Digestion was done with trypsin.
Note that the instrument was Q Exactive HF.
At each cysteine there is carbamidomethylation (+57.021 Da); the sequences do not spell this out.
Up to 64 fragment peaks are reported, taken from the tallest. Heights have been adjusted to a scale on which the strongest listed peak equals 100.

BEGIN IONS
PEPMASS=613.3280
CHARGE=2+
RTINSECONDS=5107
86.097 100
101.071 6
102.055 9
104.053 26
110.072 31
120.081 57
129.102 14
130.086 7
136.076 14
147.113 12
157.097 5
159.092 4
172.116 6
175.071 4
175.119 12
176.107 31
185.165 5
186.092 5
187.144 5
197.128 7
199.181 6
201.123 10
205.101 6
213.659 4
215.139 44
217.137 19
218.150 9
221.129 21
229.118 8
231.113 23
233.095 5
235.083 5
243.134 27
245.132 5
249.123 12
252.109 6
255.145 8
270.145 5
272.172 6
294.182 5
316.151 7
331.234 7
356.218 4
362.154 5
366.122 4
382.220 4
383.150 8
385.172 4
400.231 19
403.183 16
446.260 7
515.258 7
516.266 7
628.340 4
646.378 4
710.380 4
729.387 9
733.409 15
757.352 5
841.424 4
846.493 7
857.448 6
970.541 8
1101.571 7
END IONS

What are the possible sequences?
1) FTMISSIDIAK: 99%

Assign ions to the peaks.
86.097,imm. L/I
104.053,imm. M
120.081,imm. F
129.102,y(1)-18
130.086,y(1)-17
147.113,y(1)
175.071,int. SS
201.123,y(2)-17
205.101,int. TM-28
217.137,int. MI-28
218.150,y(2)
221.129,a(2)
229.118,int. ID
231.113,b(2)-18
233.095,int. TM
245.132,int. MI
249.123,b(2)
316.151,int. SID
331.234,y(3)
362.154,b(3)-18
403.183,int. SSID
446.260,y(4)
646.378,y(6)
733.409,y(7)
846.493,y(8)
Likely co-fragmented peptide: LEIMNHMLQTIDQPR (3+, m/z 613.65): y(1) 175.119, b(2) 243.134, y(2) 272.172, b(3) 356.218, y(3) 400.231, y(4) 515.258, y(5) 628.340, y(6) 729.387, y(7) 857.448, y(9) 1101.571